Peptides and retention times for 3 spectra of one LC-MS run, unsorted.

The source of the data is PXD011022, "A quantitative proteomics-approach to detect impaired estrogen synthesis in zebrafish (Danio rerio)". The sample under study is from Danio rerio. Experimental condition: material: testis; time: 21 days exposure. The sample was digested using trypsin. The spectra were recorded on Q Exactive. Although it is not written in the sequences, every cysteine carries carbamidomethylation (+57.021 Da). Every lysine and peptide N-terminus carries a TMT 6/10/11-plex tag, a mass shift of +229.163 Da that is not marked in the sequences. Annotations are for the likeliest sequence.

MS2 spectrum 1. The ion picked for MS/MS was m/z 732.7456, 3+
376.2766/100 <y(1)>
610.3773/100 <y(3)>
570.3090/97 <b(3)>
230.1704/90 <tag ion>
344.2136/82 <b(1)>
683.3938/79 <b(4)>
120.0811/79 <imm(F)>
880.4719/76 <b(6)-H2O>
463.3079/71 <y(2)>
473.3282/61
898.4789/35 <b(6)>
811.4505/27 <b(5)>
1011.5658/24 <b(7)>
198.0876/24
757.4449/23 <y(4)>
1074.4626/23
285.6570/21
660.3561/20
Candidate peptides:
  NPELQSLLLDSFFSK, 99%
Recorded at 120.8 min

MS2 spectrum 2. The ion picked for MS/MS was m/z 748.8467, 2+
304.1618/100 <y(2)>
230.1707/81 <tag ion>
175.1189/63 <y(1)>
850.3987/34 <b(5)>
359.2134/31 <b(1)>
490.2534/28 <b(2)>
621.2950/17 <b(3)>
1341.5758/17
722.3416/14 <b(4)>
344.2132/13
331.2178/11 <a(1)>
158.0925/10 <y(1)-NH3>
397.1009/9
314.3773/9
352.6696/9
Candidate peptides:
  EMMTQVEDER, 99%
Recorded at 20.3 min

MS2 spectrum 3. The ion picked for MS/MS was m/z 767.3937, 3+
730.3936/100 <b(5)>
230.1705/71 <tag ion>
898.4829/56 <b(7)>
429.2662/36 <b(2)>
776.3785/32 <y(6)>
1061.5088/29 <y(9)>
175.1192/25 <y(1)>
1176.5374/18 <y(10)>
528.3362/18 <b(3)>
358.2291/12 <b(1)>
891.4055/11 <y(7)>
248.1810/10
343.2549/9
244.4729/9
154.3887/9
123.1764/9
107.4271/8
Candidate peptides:
  QAVSDPAILDGLDLTEEER, 99%
Recorded at 69.8 min